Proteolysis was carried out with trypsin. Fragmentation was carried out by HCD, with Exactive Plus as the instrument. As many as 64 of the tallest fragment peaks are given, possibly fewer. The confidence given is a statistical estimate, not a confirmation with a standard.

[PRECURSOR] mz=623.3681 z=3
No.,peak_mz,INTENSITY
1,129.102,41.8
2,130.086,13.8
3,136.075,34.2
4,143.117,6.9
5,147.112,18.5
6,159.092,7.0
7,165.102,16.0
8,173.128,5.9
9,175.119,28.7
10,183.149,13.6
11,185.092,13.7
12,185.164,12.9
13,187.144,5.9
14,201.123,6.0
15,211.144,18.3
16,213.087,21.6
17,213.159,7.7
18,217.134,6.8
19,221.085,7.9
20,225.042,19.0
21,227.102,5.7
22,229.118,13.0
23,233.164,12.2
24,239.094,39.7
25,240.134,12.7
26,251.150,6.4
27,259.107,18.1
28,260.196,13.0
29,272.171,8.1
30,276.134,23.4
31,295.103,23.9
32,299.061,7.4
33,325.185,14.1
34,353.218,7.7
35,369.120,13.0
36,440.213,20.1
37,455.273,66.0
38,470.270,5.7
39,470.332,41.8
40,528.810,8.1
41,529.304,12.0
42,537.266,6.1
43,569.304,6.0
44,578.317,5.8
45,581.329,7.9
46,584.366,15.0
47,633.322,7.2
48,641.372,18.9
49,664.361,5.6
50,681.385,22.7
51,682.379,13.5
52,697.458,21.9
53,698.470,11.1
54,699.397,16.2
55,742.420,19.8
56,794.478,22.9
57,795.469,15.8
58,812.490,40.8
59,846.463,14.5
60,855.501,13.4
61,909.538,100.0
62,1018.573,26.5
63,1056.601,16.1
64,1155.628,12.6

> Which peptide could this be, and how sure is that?
1. QKLIDTIFPDINPLLK 99%

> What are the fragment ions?
| m/z | ion |
|---|---|
| 147.11 | y1 |
| 260.20 | y2 |
| 187.14 | y3²⁺ |
| 470.33 | y4 |
| 697.46 | y6 |
| 909.54 | y8 |
| 455.27 | y8²⁺ |
| 699.40 | b6 |
| 812.49 | b7 |
| 1056.60 | b9 |
| 528.81 | b9²⁺ |
| 129.10 | y1-H2O |
| 130.09 | y1-NH3 |
| 240.13 | b2-NH3 |
| 353.22 | b3-NH3 |
| 233.16 | b4-H2O²⁺ |
| 581.33 | b5-NH3 |
| 681.39 | b6-H2O |
| 682.38 | b6-NH3 |
| 794.48 | b7-H2O |
| 183.15 | int(PL-CO) |
| 185.09 | int(PD-CO) |
| 201.12 | int(ID-CO) |
| 211.14 | int(PL) |
| 213.09 | int(PD) |
| 229.12 | int(ID) |
| 325.19 | int(INP) |
| 440.21 | int(PDIN) |
| 537.27 | int(PDINP) |

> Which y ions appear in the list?
y1, y2, y3, y4, y6 and y8.